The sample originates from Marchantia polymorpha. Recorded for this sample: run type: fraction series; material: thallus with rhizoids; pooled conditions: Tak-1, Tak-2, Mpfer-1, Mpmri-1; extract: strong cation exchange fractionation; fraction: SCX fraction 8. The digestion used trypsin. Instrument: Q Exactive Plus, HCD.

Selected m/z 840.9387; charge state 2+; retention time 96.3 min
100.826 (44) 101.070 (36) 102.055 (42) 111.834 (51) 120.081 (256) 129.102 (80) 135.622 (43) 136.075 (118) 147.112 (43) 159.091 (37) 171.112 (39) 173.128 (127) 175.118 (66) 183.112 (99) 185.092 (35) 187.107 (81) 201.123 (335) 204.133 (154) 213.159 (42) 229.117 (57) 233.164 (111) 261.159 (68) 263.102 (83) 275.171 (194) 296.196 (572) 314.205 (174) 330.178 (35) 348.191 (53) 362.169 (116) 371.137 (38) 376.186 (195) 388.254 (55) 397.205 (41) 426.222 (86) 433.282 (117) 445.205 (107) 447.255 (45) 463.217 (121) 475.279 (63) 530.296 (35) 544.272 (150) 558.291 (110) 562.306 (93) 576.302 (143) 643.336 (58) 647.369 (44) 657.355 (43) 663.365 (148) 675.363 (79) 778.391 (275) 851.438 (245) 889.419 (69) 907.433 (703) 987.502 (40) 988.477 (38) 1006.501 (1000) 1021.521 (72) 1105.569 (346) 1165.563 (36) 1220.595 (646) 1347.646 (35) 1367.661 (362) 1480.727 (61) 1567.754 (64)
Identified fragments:
147.112 y1
204.133 y2
275.171 y3
388.254 y4
663.365 y7
778.391 y8
907.433 y9
1006.501 y10
1105.569 y11
1220.595 y12
1367.661 y13
201.123 b2
314.205 b3
576.302 b5
675.363 b6
129.102 y1-H2O
187.107 y2-NH3
889.419 y9-H2O
183.112 b2-H2O
296.196 b3-H2O
558.291 b5-H2O
657.355 b6-H2O
173.128 a2
647.369 a6
229.117 int(VE)
233.164 int(LF-CO)
261.159 int(LF)
263.102 int(FD)
330.178 int(SLF-H2O)
348.191 int(SLF)
362.169 int(FDV)
376.186 int(LFD)
463.217 int(SLFD)
102.055 imm E
120.081 imm F
Peptide: LSLFDVVEDTSSLAGK, probability 0.99
PTMs: none | Molecular formula: C74H121N17O27 | Monoisotopic mass: 1679.8618 Da | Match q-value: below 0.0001 | From protein: RNA helicase (AXG93_3253s1250, A0A176WPP0) | Protein positions: 9-24 | Neutral mass: 1679.863 Da